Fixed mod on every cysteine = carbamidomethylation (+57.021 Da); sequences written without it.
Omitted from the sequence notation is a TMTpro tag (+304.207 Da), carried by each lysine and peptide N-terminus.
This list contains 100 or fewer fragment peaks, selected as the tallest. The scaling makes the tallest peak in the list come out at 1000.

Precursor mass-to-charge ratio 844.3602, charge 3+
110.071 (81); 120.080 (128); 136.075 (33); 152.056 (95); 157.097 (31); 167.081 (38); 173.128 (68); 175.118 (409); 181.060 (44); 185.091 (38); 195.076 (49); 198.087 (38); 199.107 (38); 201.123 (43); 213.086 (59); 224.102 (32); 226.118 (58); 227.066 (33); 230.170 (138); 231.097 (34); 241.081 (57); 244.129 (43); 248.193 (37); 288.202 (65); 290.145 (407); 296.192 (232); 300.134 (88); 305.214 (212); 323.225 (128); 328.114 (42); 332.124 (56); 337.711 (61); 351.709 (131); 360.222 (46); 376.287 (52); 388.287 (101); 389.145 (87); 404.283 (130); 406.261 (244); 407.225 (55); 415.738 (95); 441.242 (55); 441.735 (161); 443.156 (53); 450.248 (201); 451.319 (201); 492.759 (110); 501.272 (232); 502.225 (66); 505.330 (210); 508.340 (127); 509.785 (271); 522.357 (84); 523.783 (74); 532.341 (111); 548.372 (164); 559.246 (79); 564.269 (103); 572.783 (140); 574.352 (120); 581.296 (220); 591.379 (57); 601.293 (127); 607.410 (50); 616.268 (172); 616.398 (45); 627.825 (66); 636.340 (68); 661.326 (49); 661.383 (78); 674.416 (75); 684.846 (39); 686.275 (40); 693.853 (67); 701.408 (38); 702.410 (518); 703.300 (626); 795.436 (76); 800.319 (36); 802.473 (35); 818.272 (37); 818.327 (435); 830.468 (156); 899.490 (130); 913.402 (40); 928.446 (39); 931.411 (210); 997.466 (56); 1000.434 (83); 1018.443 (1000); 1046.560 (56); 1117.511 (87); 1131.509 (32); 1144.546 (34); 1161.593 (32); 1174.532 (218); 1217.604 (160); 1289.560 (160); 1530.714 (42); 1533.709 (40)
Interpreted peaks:
175.118,y(1)
290.145,y(2)
502.225,y(4)
559.246,y(5)
616.268,y(6)
703.300,y(7)
818.327,y(8)
931.411,y(9)
1018.443,y(10)
1117.511,y(11)
1174.532,y(12)
1289.560,y(13)
406.261,b(1)
505.330,b(2)
928.446,b(5)
686.275,y(7)-17
800.319,y(8)-18
913.402,y(9)-18
1000.434,y(10)-18
574.352,b(3)-98
702.410,b(4)-98
830.468,b(5)-98
997.466,b(6)-98
1144.546,b(7)-98
157.097,GV internal
173.128,SL-28 internal
185.091,PD-28 internal
201.123,SL internal
213.086,PD internal
226.118,GVS-18 internal
244.129,GVS internal
328.114,PDD internal
120.080,imm. F
305.214,intact tag
Shortlist:
1) TVS(+79.97)QQS(+79.97)FDGVSLDSGGPDDR - 99%
PTMs: phosphorylation on S3 and phosphorylation on S6
Elemental formula: C92[13C]7H158N26[15N]2O45P2
Theoretical neutral mass: 2530.0587 Da
Precursor error: +0.0 ppm
Explained intensity: 52%
Bonds covered: 15 of 19
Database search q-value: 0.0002
Source protein: MKIAA4127 protein (Bltp3a, Q570Z6)
Protein's organism: Mus musculus
Observed mass: 2530.059 Da
Residues whose order the peaks leave open: S3-Q5, S6-F7, P17-D18

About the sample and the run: Organism of origin: Mus musculus. The sample: material: chondrocytes; extract: phosphopeptide enriched (Fe-NTA); fraction: 03. For digestion, trypsin was used. The mass spectrometer was Orbitrap Fusion Lumos.